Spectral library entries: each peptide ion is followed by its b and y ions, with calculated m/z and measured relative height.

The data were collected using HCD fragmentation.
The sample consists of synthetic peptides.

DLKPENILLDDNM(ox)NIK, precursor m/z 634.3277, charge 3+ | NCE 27
peak(147.113, 8) (y1)
peak(229.118, 6) (b2)
peak(260.197, 2) (y2)
peak(349.179, 7) (b6 2+)
peak(357.213, 2) (b3)
peak(374.240, 3) (y3)
peak(375.676, 1) (y6 2+)
peak(405.721, 14) (b7 2+)
peak(433.190, 3) (y7 2+)
peak(462.263, 9) (b8 2+)
peak(489.732, 16) (y8 2+)
peak(518.805, 1) (b9 2+)
peak(521.275, 4) (y4)
peak(546.274, 5) (y9 2+)
peak(583.309, 5) (b5)
peak(633.832, 12) (b11 2+)
peak(635.318, 11) (y5)
peak(697.352, 60) (b6)
peak(750.345, 22) (y6)
peak(764.372, 2) (b13 2+)
peak(810.436, 100) (b7)
peak(821.393, 1) (b14 2+)
peak(836.932, 3) (y14 2+)
peak(865.372, 81) (y7)
peak(877.935, 1) (b15 2+)
peak(923.520, 33) (b8)
peak(978.456, 83) (y8)
peak(1036.604, 2) (b9)
peak(1091.540, 12) (y9)
peak(1266.658, 1) (b11)

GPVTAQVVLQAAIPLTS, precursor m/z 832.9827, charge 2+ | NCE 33
peak(106.050, 1) (y1)
peak(155.081, 2) (b2)
peak(207.098, 27) (y2)
peak(254.150, 4) (b3)
peak(320.182, 4) (y3)
peak(355.198, 5) (b4)
peak(417.234, 100) (y4)
peak(426.235, 4) (b5)
peak(530.318, 6) (y5)
peak(554.293, 7) (b6)
peak(653.362, 15) (b7)
peak(752.430, 15) (b8)
peak(865.514, 13) (b9)
peak(993.573, 9) (b10)
peak(1064.610, 11) (b11)
peak(1135.647, 18) (b12)
peak(1248.731, 5) (b13)

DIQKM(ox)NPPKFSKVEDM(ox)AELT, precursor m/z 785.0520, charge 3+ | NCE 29
peak(120.066, 62) (y1)
peak(229.118, 60) (b2)
peak(233.150, 100) (y2)
peak(357.177, 48) (b3)
peak(362.192, 6) (y3)
peak(373.679, 8) (b6 2+)
peak(485.272, 15) (b4)
peak(608.313, 8) (b10 2+)
peak(632.307, 21) (b5)
peak(651.829, 10) (b11 2+)
peak(707.350, 7) (y12 2+)
peak(715.877, 15) (b12 2+)
peak(746.350, 85) (b6)
peak(765.411, 25) (b13 2+)
peak(804.403, 9) (y14 2+)
peak(829.932, 40) (b14 2+)
peak(843.403, 18) (b7)
peak(887.446, 31) (b15 2+)
peak(960.963, 11) (b16 2+)
peak(996.482, 22) (b17 2+)
peak(1061.003, 67) (b18 2+)
peak(1117.545, 17) (b19 2+)

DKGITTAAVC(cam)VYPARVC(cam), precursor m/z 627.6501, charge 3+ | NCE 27
peak(179.048, 18) (y1)
peak(244.129, 3) (b2)
peak(278.117, 2) (y2)
peak(301.658, 18) (y5 2+)
peak(379.706, 6) (b8 2+)
peak(383.189, 11) (y6 2+)
peak(414.235, 4) (b4)
peak(429.240, 5) (b9 2+)
peak(505.255, 5) (y4)
peak(509.255, 6) (b10 2+)
peak(512.739, 4) (y8 2+)
peak(515.282, 3) (b5)
peak(602.308, 100) (y5)
peak(687.367, 9) (b7)
peak(758.404, 17) (b8)
peak(765.371, 54) (y6)
peak(857.473, 16) (b9)
peak(864.440, 21) (y7)
peak(1017.503, 12) (b10)
peak(1024.470, 13) (y8)
peak(1116.572, 15) (b11)

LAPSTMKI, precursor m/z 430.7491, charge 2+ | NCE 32
peak(132.102, 100) (y1)
peak(185.128, 65) (b2)
peak(260.197, 62) (y2)
peak(374.207, 45) (y7 2+)
peak(601.301, 31) (b6)
peak(747.407, 36) (y7)

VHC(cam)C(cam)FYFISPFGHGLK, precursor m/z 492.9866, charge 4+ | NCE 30
peak(147.113, 10) (y1)
peak(237.135, 18) (b2)
peak(260.197, 2) (y2)
peak(317.218, 9) (y3)
peak(329.687, 5) (y6 2+)
peak(352.636, 3) (b5 2+)
peak(368.206, 2) (y10 3+)
peak(378.214, 100) (y7 2+)
peak(397.165, 16) (b3)
peak(421.730, 70) (y8 2+)
peak(454.277, 5) (y4)
peak(478.272, 10) (y9 2+)
peak(511.299, 27) (y5)
peak(551.806, 13) (y10 2+)
peak(557.196, 42) (b4)
peak(633.338, 5) (y11 2+)
peak(658.367, 34) (y6)
peak(704.264, 65) (b5)
peak(755.420, 72) (y7)
peak(842.452, 88) (y8)
peak(867.328, 35) (b6)
peak(955.536, 14) (y9)
peak(1014.396, 13) (b7)

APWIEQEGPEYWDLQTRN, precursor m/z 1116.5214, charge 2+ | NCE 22
peak(169.097, 9) (b2)
peak(289.162, 12) (y2)
peak(355.176, 47) (b3)
peak(390.210, 40) (y3)
peak(468.261, 40) (b4)
peak(518.268, 42) (y4)
peak(597.303, 47) (b5)
peak(631.352, 43) (y5)
peak(725.362, 40) (b6)
peak(746.379, 50) (y6)
peak(818.374, 4) (y13 2+)
peak(854.404, 96) (b7)
peak(882.895, 5) (y14 2+)
peak(911.426, 52) (b8)
peak(932.458, 45) (y7)
peak(939.437, 14) (y15 2+)
peak(1032.477, 59) (y16 2+)
peak(1050.495, 33) (b17 2+)
peak(1081.003, 37) (y17 2+)
peak(1095.522, 32) (y8)
peak(1137.521, 25) (b10)
peak(1300.584, 26) (b11)
peak(1321.617, 56) (y10)
peak(1378.639, 100) (y11)
peak(1486.664, 19) (b12)
peak(1507.681, 33) (y12)
peak(1601.691, 18) (b13)
peak(1635.740, 24) (y13)
peak(1714.775, 12) (b14)
peak(1764.782, 23) (y14)
peak(1877.866, 10) (y15)

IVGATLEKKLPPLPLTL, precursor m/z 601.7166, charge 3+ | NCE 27
peak(132.102, 17) (y1)
peak(213.160, 35) (b2)
peak(233.150, 41) (y2)
peak(270.181, 5) (b3)
peak(341.218, 3) (b4)
peak(346.234, 1) (y3)
peak(442.266, 3) (b5)
peak(443.286, 22) (y4)
peak(470.795, 1) (b9 2+)
peak(527.337, 2) (b10 2+)
peak(555.350, 2) (b6)
peak(556.370, 1) (y5)
peak(575.863, 1) (b11 2+)
peak(624.390, 6) (b12 2+)
peak(624.900, 3) (y11 2+)
peak(653.423, 1) (y6)
peak(680.932, 25) (b13 2+)
peak(681.442, 16) (y12 2+)
peak(684.393, 1) (b7)
peak(729.458, 13) (b14 2+)
peak(731.966, 4) (y13 2+)
peak(750.476, 17) (y7)
peak(767.484, 1) (y14 2+)
peak(786.000, 33) (b15 2+)
peak(795.995, 100) (y15 2+)
peak(812.488, 1) (b8)
peak(836.524, 18) (b16 2+)
peak(845.529, 31) (y16 2+)
peak(863.560, 1) (y8)
peak(940.583, 4) (b9)
peak(991.655, 2) (y9)
peak(1053.667, 3) (b10)
peak(1119.750, 2) (y10)
peak(1150.719, 1) (b11)
peak(1247.772, 2) (b12)
peak(1248.793, 2) (y11)
peak(1360.856, 1) (b13)
peak(1361.877, 1) (y12)

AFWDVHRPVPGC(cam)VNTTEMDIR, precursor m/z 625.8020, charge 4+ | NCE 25
peak(175.119, 12) (y1)
peak(219.113, 8) (b2)
peak(288.203, 70) (y2)
peak(403.230, 8) (y3)
peak(534.270, 42) (y4)
peak(554.788, 8) (b9 2+)
peak(579.616, 33) (b15 3+)
peak(663.313, 100) (y5)
peak(711.840, 73) (b12 2+)
peak(761.365, 62) (y19 3+)
peak(761.375, 62) (b13 2+)
peak(764.361, 42) (y6)
peak(818.396, 53) (b14 2+)
peak(865.408, 33) (y7)

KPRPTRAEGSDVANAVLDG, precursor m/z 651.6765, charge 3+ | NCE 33
peak(191.066, 17) (y2)
peak(304.150, 9) (y3)
peak(382.256, 3) (b3)
peak(598.313, 38) (b11 2+)
peak(647.847, 22) (b12 2+)
peak(683.365, 41) (b13 2+)
peak(740.387, 90) (b14 2+)
peak(775.905, 100) (b15 2+)
peak(825.440, 61) (b16 2+)
peak(881.982, 6) (b17 2+)

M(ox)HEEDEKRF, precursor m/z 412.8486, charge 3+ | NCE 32
peak(166.086, 34) (y1)
peak(225.645, 11) (y3 2+)
peak(285.102, 48) (b2)
peak(290.166, 81) (y4 2+)
peak(322.187, 93) (y2)
peak(347.680, 16) (y5 2+)
peak(414.144, 25) (b3)
peak(450.282, 100) (y3)
peak(476.722, 35) (y7 2+)
peak(543.187, 13) (b4)
peak(545.252, 39) (y8 2+)
peak(579.325, 38) (y4)
peak(658.214, 31) (b5)
peak(694.352, 36) (y5)
peak(823.394, 16) (y6)
peak(952.437, 22) (y7)

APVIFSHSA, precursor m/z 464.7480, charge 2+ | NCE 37
peak(169.097, 100) (b2)
peak(177.087, 15) (y2)
peak(268.166, 32) (b3)
peak(314.146, 81) (y3)
peak(401.178, 48) (y4)
peak(429.229, 15) (y8 2+)
peak(548.246, 45) (y5)
peak(661.330, 65) (y6)
peak(760.399, 31) (y7)

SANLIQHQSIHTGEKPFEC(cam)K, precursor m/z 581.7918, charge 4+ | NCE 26
peak(147.113, 1) (y1)
peak(159.076, 33) (b2)
peak(273.119, 17) (b3)
peak(307.143, 11) (y2)
peak(340.657, 11) (y5 2+)
peak(386.203, 11) (b4)
peak(411.529, 5) (y10 3+)
peak(478.234, 2) (y12 3+)
peak(499.287, 1) (b5)
peak(548.261, 9) (y9 2+)
peak(566.607, 16) (y14 3+)
peak(609.293, 12) (y15 3+)
peak(615.323, 3) (b11 2+)
peak(616.790, 8) (y10 2+)
peak(646.988, 50) (y16 3+)
peak(673.332, 2) (y11 2+)
peak(673.341, 2) (b18 3+)
peak(680.307, 11) (y5)
peak(684.683, 33) (y17 3+)
peak(716.848, 5) (y12 2+)
peak(722.697, 100) (y18 3+)
peak(726.685, 6) (b19 3+)
peak(746.376, 11) (y19 3+)
peak(758.879, 4) (b14 2+)
peak(764.405, 2) (b7)
peak(780.877, 7) (y13 2+)
peak(822.926, 5) (b15 2+)
peak(849.407, 18) (y14 2+)
peak(913.436, 8) (y15 2+)
peak(969.978, 5) (y16 2+)
peak(979.496, 2) (b9)
peak(994.466, 4) (y8)
peak(1095.514, 2) (y9)